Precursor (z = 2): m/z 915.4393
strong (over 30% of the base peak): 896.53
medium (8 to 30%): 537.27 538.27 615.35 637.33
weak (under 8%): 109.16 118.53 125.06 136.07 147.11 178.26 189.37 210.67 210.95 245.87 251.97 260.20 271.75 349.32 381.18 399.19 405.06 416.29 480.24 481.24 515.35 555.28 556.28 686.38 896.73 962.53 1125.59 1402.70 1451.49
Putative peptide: DPNTNYYYLAPSGVQK
Match confidence: 90%
Chemical formula: C83H120N20O27
Calculated monoisotopic mass: 1828.8632 Da
Mass error: +0.5 ppm
Matched intensity: 14%
Backbone bonds with an ion: 6 of 15
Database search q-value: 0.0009
Annotation: y1 (147.11), y6 (615.35), y7 (686.38), y9 (962.53), y10 (1125.59), y12 (1402.70), Y immonium (136.07)

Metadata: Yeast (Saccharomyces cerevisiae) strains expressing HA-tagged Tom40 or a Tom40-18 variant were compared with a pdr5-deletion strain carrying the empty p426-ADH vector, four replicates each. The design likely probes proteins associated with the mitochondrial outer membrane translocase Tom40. The sample: organism: Saccharomyces cerevisiae. Enzyme: trypsin. The fragmentation method was HCD.